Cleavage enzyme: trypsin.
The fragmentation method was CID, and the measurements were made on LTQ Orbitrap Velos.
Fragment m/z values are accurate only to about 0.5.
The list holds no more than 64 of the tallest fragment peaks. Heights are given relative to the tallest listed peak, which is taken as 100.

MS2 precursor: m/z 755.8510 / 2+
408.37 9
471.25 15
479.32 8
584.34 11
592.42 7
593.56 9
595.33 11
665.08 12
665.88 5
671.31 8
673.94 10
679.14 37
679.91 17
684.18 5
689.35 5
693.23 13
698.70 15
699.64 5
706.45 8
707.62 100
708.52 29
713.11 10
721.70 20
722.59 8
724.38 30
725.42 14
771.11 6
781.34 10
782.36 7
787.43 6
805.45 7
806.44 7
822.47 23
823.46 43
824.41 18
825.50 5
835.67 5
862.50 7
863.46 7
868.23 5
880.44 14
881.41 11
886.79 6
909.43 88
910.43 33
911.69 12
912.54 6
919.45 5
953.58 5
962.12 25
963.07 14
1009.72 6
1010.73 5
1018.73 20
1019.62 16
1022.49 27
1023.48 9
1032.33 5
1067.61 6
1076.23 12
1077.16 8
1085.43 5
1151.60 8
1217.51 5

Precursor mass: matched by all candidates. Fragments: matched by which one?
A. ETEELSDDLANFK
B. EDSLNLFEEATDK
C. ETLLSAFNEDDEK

Answer: A
For the b and y ions, the match counts are 12 for A, 1 for B and 1 for C.

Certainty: 99%
Explained peaks:
ion	m/z
y3+	408.37
y4+	479.32
y5+	592.42
y6+	707.62
y7+	822.47
y8+	909.43
y9+	1022.49
y10+	1151.60
b8+	919.45
b9+	1032.33
b11+	1217.51
y7-NH3+	805.45
b4-H2O+	471.25
b5-H2O+	584.34
b6-H2O+	671.31
b10-H2O+	1085.43
y6+ isotope	708.52
y8+ isotope	910.43
y9+ isotope	1023.48